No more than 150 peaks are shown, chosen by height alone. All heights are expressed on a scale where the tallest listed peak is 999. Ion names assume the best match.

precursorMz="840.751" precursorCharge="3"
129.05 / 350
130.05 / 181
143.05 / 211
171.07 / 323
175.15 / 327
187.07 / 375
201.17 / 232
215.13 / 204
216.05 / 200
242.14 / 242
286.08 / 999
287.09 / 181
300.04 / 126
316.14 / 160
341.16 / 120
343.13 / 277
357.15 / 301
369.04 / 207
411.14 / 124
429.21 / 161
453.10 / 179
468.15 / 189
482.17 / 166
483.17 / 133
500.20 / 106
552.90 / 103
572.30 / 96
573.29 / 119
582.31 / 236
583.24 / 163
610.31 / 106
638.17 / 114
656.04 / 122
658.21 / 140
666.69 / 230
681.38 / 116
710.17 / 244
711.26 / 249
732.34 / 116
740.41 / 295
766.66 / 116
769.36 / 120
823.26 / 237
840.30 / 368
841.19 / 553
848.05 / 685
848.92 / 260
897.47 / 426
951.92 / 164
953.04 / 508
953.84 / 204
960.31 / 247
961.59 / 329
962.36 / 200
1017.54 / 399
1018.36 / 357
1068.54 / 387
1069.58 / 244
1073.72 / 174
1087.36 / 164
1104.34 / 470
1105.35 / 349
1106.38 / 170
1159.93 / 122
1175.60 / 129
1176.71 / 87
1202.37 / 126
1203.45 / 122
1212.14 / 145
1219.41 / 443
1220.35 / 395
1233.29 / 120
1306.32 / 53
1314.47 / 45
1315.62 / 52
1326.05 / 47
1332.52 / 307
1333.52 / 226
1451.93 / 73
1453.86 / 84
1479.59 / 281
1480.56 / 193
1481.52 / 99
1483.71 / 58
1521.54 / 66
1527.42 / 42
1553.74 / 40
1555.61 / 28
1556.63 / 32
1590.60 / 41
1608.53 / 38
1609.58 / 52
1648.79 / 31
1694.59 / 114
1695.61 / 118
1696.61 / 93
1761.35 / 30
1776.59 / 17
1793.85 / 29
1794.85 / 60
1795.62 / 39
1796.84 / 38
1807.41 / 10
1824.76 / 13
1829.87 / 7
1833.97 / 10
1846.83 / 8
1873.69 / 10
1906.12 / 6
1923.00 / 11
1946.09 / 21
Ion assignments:
a2+ 143.05
b2+ 171.07
y1+ 175.15
b3+ 286.08
a4+ 357.15
y3+ 453.10
b5-H2O+ 468.15
y9++ 552.90
y4+ 582.31
y10++ 610.31
y11++ 666.69
y5+ 710.17
y12++ 740.41
y6+ 823.26
y14++ 848.05
y15++ 897.47
y7+ 960.31
y16++ 961.59
y8+ 1017.54
y18++ 1068.54
y9-NH3+ 1087.36
y9+ 1104.34
y9+ isotope 1105.35
y20++ 1175.60
y10+ 1219.41
y10+ isotope 1220.35
y11-H2O+ 1314.47
y11-NH3+ 1315.62
y11+ 1332.52
y11+ isotope 1333.52
y12+ 1479.59
y12+ isotope 1480.56
y13-NH3+ 1590.60
y14+ 1694.59
y14+ isotope 1695.61
Rank 1: VADVTLQVSQFIDSGHLQEYDR
Certainty: near certain
PTMs: none; Theoretical neutral mass: 2519.2292 Da; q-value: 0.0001

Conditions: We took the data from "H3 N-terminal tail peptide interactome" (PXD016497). The origin of the sample is Xenopus laevis. The study asks why the histone variant H3.3, and in particular its serine 31, is required for Xenopus gastrulation. Biotinylated H3.3 N-terminal tail peptides (wild type, S31A, phospho-mimic S31D) were used as baits in pull-downs from interphase or mitotic Xenopus egg extracts to identify proteins attracted or repelled by the S31 change. Recorded for this sample: material: egg extract; extract: biotinylated H3.3 N-terminal tail peptide pull-down, streptavidin beads. Proteins were digested with trypsin. The instrument was Orbitrap Fusion, and the fragmentation method was HCD. Fragment m/z values are accurate only to about 0.5.